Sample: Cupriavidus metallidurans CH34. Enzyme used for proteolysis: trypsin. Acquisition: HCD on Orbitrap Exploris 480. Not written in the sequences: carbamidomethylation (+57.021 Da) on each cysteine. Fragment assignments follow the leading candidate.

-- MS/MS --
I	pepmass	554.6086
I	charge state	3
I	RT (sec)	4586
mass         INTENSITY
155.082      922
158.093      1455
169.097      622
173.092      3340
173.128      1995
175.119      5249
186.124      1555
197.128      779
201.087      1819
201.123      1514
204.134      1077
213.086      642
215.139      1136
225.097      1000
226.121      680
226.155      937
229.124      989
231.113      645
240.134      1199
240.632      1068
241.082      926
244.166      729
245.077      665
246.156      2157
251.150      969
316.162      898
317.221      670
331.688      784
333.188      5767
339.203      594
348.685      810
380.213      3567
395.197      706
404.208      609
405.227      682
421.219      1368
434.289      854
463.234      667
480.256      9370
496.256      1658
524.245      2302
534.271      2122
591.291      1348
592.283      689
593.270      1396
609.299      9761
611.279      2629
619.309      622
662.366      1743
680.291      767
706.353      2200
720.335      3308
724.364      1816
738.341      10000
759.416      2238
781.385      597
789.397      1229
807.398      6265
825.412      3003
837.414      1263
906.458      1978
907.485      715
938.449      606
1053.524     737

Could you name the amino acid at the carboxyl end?
Arginine, i.e. R.

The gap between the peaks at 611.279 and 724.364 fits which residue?
The gap amounts to 113.085; the matching residue is leucine or isoleucine (L/I) at residue mass 113.084.

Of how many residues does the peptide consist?
The peptide is 15 residues long.

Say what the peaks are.
175.119 = y1 +R, 246.156 = y2 +A, 333.188 = y3 +S, 480.256 = y4 +F, 240.632 = y4²⁺, 609.299 = y5 +E, 738.341 = y6 +E, 837.414 = y7 +V, 938.449 = y8 +T, 524.245 = b5, 611.279 = b6 +S, 724.364 = b7 +L, 825.412 = b8 +T, 1053.524 = b10 +VE, 158.093 = y1-NH3, 316.162 = y3-NH3, 463.234 = y4-NH3, 591.291 = y5-H2O, 720.335 = y6-H2O, 593.270 = b6-H2O, 706.353 = b7-H2O, 807.398 = b8-H2O, 404.208 = b8-H2O²⁺, 906.458 = b9-H2O, 173.128 = internal SL-CO, 197.128 = internal TL-H2O, 201.123 = internal SL, 215.139 = internal TL, 225.097 = internal HS, 251.150 = internal LH

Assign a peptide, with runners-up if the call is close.
DGTLHSLTVEEFSAR (prob. 0.99)

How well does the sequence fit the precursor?
Calc. m/z 554.6092, error -1.0 ppm.

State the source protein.
Nuclear transport factor 2 family protein (Rmet_5654, Q1LBG3), residues 47 to 61.

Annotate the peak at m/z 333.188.
The peak at m/z 333.188 is the ion y3, which here means the last 3 residues (SAR), charge 1+.

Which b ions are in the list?
b5, b6, b7, b8 and b10.